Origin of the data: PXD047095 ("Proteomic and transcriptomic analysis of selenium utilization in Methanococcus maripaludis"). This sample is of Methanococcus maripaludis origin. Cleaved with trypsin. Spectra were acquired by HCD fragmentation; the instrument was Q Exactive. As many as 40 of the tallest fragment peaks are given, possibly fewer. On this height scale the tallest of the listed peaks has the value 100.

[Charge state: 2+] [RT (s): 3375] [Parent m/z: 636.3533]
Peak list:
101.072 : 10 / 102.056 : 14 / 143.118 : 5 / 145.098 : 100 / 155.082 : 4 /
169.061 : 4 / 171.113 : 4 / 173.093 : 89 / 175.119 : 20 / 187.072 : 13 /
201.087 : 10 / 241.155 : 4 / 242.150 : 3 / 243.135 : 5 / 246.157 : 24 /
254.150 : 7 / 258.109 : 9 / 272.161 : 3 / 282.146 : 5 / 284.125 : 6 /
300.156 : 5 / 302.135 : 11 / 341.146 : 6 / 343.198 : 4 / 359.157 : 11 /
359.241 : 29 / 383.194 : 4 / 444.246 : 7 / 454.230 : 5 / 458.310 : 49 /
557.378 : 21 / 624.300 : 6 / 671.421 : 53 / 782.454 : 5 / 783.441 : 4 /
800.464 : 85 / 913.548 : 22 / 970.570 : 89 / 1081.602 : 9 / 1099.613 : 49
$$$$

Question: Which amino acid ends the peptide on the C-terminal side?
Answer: Arginine (R).

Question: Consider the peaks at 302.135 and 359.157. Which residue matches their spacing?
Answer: Gap: 57.022 | Match: glycine (G) | Residue mass: 57.021

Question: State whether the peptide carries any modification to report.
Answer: No.

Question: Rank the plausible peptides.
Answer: TAEGLENVVIAR
Reliability: 0.99

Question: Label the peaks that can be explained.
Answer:
a2: 145.10
b2: 173.09
y9: 970.57
y7: 800.46
y6: 671.42
y4: 458.31
y10: 1099.61
y3: 359.24
y2: 246.16
y8: 913.55
y5: 557.38
y1: 175.12
immonium E: 102.06
EG internal: 187.07
b4: 359.16
b3: 302.14
AE internal: 201.09
y10-H2O: 1081.60
AEG internal: 258.11
b4-H2O: 341.15
b3-H2O: 284.13
EGL-H2O internal: 282.15
b5-H2O: 454.23
y7-H2O: 782.45
GL-CO internal: 143.12
LE internal: 243.14
EGL internal: 300.16
y7-NH3: 783.44
b2-H2O: 155.08
GL internal: 171.11
EG-H2O internal: 169.06

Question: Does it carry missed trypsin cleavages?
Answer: None present.

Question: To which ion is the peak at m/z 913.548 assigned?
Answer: The peak at m/z 913.548 comes from y8, that is, the last 8 residues (LENVVIAR), charge 1+.

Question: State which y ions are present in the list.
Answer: y1, y2, y3, y4, y5, y6, y7, y8, y9 and y10.